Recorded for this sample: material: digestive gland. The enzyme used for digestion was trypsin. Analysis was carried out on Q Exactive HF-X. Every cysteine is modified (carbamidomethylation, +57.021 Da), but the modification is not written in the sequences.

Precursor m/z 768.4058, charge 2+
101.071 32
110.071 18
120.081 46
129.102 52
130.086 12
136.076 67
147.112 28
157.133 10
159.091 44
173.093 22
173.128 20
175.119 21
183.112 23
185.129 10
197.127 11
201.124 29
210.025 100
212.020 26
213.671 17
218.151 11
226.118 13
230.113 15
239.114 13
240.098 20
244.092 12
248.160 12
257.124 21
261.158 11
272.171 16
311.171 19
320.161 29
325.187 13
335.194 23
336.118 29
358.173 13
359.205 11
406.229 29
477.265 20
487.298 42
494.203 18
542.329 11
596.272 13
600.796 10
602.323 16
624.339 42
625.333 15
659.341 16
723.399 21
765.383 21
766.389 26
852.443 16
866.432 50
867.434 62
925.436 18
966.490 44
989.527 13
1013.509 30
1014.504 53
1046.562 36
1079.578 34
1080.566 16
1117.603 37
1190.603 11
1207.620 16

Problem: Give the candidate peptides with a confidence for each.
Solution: VTQQLNEVFAASTK
Estimated probability: 0.99

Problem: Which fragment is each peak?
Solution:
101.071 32 immonium Q
110.071 18 ?
120.081 46 immonium F
129.102 52 y1-H2O
130.086 12 y1-NH3
136.076 67 ?
147.112 28 y1
157.133 10 ?
159.091 44 ?
173.093 22 ?
173.128 20 a2
175.119 21 ?
183.112 23 b2-H2O
185.129 10 ?
197.127 11 ?
201.124 29 b2
210.025 100 ?
212.020 26 ?
213.671 17 ?
218.151 11 ?
226.118 13 ?
230.113 15 internal AAS
239.114 13 ?
240.098 20 ?
244.092 12 ?
248.160 12 y2
257.124 21 ?
261.158 11 ?
272.171 16 ?
311.171 19 b3-H2O
320.161 29 ?
325.187 13 ?
335.194 23 y3
336.118 29 ?
358.173 13 internal TQQ
359.205 11 ?
406.229 29 y4
477.265 20 y5
487.298 42 ?
494.203 18 ?
542.329 11 ?
596.272 13 ?
600.796 10 ?
602.323 16 ?
624.339 42 y6
625.333 15 ?
659.341 16 y12-H2O++
723.399 21 y7
765.383 21 ?
766.389 26 ?
852.443 16 y8
866.432 50 ?
867.434 62 ?
925.436 18 ?
966.490 44 y9
989.527 13 ?
1013.509 30 ?
1014.504 53 ?
1046.562 36 ?
1079.578 34 y10
1080.566 16 ?
1117.603 37 ?
1190.603 11 y11-NH3
1207.620 16 y11
Likely co-fragmented peptide: YGDWFTYDKSPR (2+), giving y1 = 175.119, y2 = 272.171, b3 = 336.118, y3 = 359.205, y4 = 487.298, y5 = 602.323, y6 = 765.383, y7 = 866.432, y8 = 1013.509